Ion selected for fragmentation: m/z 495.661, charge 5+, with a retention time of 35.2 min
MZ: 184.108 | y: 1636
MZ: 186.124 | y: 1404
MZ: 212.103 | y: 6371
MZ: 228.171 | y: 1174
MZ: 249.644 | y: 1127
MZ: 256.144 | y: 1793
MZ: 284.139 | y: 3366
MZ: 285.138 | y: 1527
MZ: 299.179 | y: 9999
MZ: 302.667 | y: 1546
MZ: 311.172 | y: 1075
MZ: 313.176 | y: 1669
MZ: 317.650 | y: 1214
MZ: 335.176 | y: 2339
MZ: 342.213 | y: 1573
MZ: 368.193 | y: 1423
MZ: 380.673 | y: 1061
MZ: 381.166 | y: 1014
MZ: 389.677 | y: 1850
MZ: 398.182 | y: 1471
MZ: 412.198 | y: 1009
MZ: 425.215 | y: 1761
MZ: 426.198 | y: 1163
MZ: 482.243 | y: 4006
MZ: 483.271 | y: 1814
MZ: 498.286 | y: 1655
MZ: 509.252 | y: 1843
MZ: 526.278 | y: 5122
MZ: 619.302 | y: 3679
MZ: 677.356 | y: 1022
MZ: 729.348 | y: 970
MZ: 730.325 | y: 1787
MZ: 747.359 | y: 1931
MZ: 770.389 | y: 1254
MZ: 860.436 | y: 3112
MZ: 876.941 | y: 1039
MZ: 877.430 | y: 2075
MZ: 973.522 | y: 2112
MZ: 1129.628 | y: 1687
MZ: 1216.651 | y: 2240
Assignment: VKNPWPNVDAHSGVLLQHFGMK (0.99)
Modifications: none
Chemical formula: C113H172N32O29S
Calculated monoisotopic mass: 2473.2689 Da
Intensity explained: 46%
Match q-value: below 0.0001
Species: Echinococcus multilocularis
Residues whose order the peaks leave open: V1-K2, P4-W5, N7-V8, D9-A10, G13-V14, G20-K22
Matched peaks:
335.176 → y_3
482.243 → y_4
619.302 → y_5
747.359 → y_6
860.436 → y_7
973.522 → y_8
1129.628 → y_10
1216.651 → y_11
677.356 → y_12^2
770.389 → y_14^2
876.941 → y_16^2
228.171 → b_2
342.213 → b_3
313.176 → b_5^2
730.325 → y_6-NH3
311.172 → PNV internal
398.182 → NPW internal
426.198 → PNVD internal
526.278 → KNPW internal

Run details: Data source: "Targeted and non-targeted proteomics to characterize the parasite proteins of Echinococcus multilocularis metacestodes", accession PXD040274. Organism of origin: Echinococcus multilocularis. Experimental condition: material: metacestode vesicle tissue; method: nanoLC C18, Q Exactive, data-dependent label-free. Enzyme: trypsin. The data were collected using HCD fragmentation.